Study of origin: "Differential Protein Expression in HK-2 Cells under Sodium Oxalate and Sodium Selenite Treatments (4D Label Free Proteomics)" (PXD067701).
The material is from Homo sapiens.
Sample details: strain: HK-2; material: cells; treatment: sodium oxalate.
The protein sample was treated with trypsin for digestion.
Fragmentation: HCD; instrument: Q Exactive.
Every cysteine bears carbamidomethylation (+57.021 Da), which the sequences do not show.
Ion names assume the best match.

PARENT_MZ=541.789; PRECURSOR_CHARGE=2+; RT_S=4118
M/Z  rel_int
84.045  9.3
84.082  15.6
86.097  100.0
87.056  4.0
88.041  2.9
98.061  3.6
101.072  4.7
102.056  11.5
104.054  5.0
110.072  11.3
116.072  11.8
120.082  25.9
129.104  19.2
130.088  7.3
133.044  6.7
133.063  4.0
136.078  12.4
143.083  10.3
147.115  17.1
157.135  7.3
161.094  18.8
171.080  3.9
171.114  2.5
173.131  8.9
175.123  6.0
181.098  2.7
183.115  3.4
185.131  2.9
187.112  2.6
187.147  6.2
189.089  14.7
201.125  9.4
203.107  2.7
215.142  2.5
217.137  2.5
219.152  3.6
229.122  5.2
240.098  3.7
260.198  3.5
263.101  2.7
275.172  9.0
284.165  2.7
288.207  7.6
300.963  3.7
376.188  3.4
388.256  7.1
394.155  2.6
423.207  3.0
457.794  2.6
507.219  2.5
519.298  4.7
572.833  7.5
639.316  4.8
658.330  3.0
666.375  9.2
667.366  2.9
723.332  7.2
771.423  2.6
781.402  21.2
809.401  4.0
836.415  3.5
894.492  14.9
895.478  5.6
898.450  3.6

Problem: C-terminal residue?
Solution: K (lysine).

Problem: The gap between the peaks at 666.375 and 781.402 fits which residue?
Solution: The spacing of 115.027 matches aspartate (D), whose residue mass is 115.027.

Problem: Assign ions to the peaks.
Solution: y(1) +K = 147.115; y(3) +GA = 275.172; y(4) +L = 388.256; y(5) +M = 519.298; y(6) +F = 666.375; y(7) +D = 781.402; y(8) +L = 894.492; b(2) +ST = 189.089; y(1)-H2O = 129.104; y(1)-NH3 = 130.088; y(2)-NH3 = 201.125; b(2)-H2O = 171.080; b(3)-H2O = 284.165; a(2) = 161.094; internal LG = 171.114; internal TL-CO = 187.147; internal TL = 215.142; internal LD = 229.122; internal LDF = 376.188; imm K-NH3 = 84.082; imm L/I = 86.097; imm D = 88.041; imm M = 104.054; imm F = 120.082

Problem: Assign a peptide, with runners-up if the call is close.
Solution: STLDFMLGAK
How sure: very strong, 99%

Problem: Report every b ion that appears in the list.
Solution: b2.

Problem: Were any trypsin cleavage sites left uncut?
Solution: No, none.

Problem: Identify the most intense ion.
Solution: m/z 86.097 is assigned as imm L/I, that is, the immonium ion of leucine or isoleucine.